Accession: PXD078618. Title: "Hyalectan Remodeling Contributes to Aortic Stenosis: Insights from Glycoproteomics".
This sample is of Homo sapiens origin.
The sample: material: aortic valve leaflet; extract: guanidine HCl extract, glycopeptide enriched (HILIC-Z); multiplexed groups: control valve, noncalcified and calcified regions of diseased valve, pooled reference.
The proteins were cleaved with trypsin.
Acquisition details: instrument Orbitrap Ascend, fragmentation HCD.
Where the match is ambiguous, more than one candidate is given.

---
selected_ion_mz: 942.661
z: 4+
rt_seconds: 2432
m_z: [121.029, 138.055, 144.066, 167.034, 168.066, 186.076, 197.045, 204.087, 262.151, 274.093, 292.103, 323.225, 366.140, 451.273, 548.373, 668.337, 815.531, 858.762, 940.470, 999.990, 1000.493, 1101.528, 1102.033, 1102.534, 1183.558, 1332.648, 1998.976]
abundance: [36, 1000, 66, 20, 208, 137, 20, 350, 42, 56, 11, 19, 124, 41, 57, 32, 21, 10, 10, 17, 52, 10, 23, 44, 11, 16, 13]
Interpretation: unknown
Measured neutral mass: 3766.615 Da